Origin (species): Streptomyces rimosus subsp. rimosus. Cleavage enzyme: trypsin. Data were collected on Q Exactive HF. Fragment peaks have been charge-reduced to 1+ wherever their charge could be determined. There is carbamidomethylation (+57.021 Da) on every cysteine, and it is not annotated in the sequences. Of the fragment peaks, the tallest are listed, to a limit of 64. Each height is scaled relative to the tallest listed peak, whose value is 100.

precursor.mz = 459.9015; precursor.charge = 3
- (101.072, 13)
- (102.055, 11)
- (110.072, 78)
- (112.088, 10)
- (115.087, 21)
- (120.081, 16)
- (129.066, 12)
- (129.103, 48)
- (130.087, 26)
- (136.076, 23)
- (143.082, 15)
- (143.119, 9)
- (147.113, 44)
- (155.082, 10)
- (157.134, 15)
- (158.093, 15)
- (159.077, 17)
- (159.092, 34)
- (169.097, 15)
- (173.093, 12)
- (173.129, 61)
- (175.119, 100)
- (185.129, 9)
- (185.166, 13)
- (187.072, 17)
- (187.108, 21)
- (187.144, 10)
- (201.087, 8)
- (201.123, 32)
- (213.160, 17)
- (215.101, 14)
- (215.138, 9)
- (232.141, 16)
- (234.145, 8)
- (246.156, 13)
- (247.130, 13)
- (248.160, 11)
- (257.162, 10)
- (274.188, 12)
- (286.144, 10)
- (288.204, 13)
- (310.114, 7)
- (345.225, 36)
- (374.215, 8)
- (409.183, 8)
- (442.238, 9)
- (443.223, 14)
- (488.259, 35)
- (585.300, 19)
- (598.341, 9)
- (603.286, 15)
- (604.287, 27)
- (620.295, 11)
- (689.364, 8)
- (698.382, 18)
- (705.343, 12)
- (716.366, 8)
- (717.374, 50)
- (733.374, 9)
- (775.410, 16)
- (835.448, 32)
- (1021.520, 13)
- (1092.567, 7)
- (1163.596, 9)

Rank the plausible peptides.
#1 VDAAWHLHEATK (very strong)

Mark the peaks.
102.06 = immonium E; 110.07 = immonium H; 129.10 = y1-18; 130.09 = y1-17; 147.11 = y1; 159.09 = immonium W; 187.11 = a2; 215.10 = b2; 248.16 = y2; 286.14 = b3; 585.30 = y5; 698.38 = y6; 835.45 = y7; 1021.52 = y8; 1092.57 = y9; 1163.60 = y10

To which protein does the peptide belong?
Phenolphthiocerol synthesis polyketide synthase type I Pks15/1 (SRIMR7_01755, A0ABY3YSW9), residues 3514 to 3525; it is shared, with other genes numbering 1.

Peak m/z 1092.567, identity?
The ion at m/z 1092.567 is y9, corresponding to the last 9 residues (AWHLHEATK), charge 1+.